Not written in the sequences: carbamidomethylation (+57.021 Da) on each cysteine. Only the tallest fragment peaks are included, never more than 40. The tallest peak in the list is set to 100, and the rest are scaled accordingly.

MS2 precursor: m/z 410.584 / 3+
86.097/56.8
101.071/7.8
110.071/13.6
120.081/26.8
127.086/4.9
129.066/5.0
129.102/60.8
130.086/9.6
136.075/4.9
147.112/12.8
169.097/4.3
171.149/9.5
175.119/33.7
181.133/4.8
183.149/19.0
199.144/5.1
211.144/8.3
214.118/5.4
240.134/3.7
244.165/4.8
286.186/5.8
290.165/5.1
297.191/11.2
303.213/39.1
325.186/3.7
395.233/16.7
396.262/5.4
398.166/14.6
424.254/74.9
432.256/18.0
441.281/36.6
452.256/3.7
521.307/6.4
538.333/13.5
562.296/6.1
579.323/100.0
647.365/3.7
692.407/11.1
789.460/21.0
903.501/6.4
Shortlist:
- KVVNPLFEKR, probability 0.99
PTMs: none
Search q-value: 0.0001
Precursor neutral mass: 1228.730 Da
Stretches of unproven order: K1-V3
Fragment matches:
86.097/56.8 (imm(L/I))
101.071/7.8 (n/a)
110.071/13.6 (n/a)
120.081/26.8 (imm(F))
127.086/4.9 (n/a)
129.066/5.0 (n/a)
129.102/60.8 (n/a)
130.086/9.6 (n/a)
136.075/4.9 (n/a)
147.112/12.8 (n/a)
169.097/4.3 (n/a)
171.149/9.5 (VV-CO internal)
175.119/33.7 (y1)
181.133/4.8 (n/a)
183.149/19.0 (n/a)
199.144/5.1 (VV internal)
211.144/8.3 (b2-NH3)
214.118/5.4 (VN internal)
240.134/3.7 (n/a)
244.165/4.8 (n/a)
286.186/5.8 (y2-NH3)
290.165/5.1 (y4^2+)
297.191/11.2 (n/a)
303.213/39.1 (y2)
325.186/3.7 (NPL internal)
395.233/16.7 (y6^2+)
396.262/5.4 (n/a)
398.166/14.6 (n/a)
424.254/74.9 (b4-NH3)
432.256/18.0 (y3)
441.281/36.6 (b4)
452.256/3.7 (y7^2+)
521.307/6.4 (b5-NH3)
538.333/13.5 (b5)
562.296/6.1 (y4-NH3)
579.323/100.0 (y4)
647.365/3.7 (n/a)
692.407/11.1 (y5)
789.460/21.0 (y6)
903.501/6.4 (y7)

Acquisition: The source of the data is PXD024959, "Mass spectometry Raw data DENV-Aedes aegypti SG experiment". Species listed for the study: Aedes aegypti and Dengue virus. Proteolysis was carried out with trypsin.